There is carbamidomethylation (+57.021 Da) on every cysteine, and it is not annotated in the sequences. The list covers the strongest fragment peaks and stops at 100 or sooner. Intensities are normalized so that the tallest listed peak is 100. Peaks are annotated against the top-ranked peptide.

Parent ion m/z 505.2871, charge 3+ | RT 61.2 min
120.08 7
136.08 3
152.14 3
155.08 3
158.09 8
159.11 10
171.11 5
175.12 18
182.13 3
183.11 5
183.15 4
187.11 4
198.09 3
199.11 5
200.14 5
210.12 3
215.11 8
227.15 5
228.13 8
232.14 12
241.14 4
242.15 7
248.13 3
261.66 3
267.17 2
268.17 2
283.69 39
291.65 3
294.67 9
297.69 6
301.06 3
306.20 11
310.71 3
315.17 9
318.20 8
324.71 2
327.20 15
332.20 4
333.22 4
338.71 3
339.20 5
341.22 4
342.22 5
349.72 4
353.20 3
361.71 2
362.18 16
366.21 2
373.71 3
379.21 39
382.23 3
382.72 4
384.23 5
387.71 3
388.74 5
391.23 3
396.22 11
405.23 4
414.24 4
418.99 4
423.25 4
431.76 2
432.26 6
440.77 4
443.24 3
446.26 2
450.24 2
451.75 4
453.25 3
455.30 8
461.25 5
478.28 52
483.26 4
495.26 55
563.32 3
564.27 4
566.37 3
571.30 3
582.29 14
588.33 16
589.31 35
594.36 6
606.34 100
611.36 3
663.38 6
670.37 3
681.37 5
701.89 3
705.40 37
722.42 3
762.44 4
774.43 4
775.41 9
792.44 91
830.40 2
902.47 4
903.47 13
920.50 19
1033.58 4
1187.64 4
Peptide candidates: none found

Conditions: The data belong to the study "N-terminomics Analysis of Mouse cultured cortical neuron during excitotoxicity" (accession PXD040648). The sample derives from Mus musculus. The sample: strain: C57BL/6; material: primary cortical neurons (embryonic, 7 days in vitro); medium: neurobasal medium with B27; extract: N-terminal peptide enrichment (TAILS); fraction: fraction 2. Digest: trypsin. The instrument was LTQ Orbitrap, and the fragmentation method was HCD.